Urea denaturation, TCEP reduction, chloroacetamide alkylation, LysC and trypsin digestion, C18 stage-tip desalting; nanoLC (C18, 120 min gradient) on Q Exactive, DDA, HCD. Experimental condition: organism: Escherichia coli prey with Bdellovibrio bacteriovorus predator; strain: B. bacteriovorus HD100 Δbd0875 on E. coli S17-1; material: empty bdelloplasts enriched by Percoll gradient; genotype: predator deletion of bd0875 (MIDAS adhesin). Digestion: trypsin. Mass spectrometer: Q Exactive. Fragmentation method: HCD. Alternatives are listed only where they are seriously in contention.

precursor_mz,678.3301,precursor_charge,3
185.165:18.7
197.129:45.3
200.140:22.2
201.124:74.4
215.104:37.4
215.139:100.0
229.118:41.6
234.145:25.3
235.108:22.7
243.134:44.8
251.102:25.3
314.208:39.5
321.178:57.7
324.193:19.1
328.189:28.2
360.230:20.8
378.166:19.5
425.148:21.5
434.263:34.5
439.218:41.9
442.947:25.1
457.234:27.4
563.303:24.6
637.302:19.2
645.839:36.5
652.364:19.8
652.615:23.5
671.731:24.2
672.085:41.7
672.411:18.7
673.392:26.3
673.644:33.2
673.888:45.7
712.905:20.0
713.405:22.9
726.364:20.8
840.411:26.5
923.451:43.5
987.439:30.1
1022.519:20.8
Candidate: EIVDIVDYVM[Oxidation]NYEISSK
Confidence: 99%
Modifications: oxidation on M10
Elemental formula: C90H141N19O32S
Calculated monoisotopic mass: 2031.9711 Da
Precursor mass error: -1.3 ppm
Share of listed intensity explained: 48%
Bonds covered: 9 of 16
Neutral mass: 2031.968 Da
Identified fragments:
a2: 215.139
y2: 234.145
b2: 243.134
a3: 314.208
y3: 321.178
b3-H2O: 324.193
internal-IVD: 328.189
internal-VDY: 378.166
internal-M[Oxidation]NY: 425.148
y4: 434.263
b4-H2O: 439.218
b4: 457.234
y5: 563.303
y6: 726.364
y7: 840.411
y8-CH4SO: 923.451
y8: 987.439
y9-CH4SO: 1022.519